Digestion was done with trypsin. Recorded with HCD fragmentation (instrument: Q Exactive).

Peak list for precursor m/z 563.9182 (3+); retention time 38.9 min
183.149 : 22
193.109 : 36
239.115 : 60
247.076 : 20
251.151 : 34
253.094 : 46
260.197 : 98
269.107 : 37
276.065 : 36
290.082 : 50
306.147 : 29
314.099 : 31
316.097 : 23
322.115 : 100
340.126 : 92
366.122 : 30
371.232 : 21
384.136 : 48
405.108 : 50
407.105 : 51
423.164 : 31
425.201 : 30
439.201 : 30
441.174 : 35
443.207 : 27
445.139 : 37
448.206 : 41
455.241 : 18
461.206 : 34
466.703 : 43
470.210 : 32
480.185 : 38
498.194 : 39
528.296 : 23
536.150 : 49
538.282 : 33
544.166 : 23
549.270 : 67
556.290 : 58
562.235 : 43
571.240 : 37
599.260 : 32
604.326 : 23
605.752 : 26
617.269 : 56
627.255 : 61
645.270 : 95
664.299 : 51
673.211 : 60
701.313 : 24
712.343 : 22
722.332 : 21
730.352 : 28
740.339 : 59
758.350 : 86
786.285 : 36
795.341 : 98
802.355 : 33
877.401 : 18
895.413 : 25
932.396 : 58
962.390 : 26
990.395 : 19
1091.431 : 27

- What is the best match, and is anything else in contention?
  SN(deam)HTGFLHMDC(cam)EIK - probable

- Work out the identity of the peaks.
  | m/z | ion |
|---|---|
| 260.197 | y2 |
| 549.270 | y4 |
| 664.299 | y5 |
| 795.341 | y6 |
| 932.396 | y7 |
| 466.703 | y7^2+ |
| 340.126 | b3 |
| 441.174 | b4 |
| 498.194 | b5 |
| 645.270 | b6 |
| 758.350 | b7 |
| 895.413 | b8 |
| 448.206 | b8^2+ |
| 571.240 | b10^2+ |
| 371.232 | y3-H2O |
| 322.115 | b3-H2O |
| 423.164 | b4-H2O |
| 480.185 | b5-H2O |
| 627.255 | b6-H2O |
| 740.339 | b7-H2O |
| 877.401 | b8-H2O |
| 439.201 | b8-H2O^2+ |
| 562.235 | b10-H2O^2+ |
| 617.269 | a6 |
| 730.352 | a7 |
| 239.115 | internal-HT |
| 247.076 | internal-MD |
| 251.151 | internal-LH |
| 253.094 | internal-N(deam)H |
| 269.107 | internal-HM |
| 276.065 | internal-DC(cam) |
| 290.082 | internal-C(cam)E |
| 306.147 | internal-TGF |
| 384.136 | internal-HMD |
| 405.108 | internal-DC(cam)E |
| 407.105 | internal-MDC(cam) |
| 443.207 | internal-HTGF |
| 455.241 | internal-GFLH |
| 536.150 | internal-MDC(cam)E |
| 544.166 | internal-HMDC(cam) |

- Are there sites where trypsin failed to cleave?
  None were missed.

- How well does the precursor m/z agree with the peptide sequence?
  The calculated m/z is 563.9168, so the error is +2.4 ppm.

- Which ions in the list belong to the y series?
  y2, y4, y5, y6 and y7.

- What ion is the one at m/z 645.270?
  At m/z 645.270: b6, corresponding to the first 6 residues (SNHTGF), charge 1+.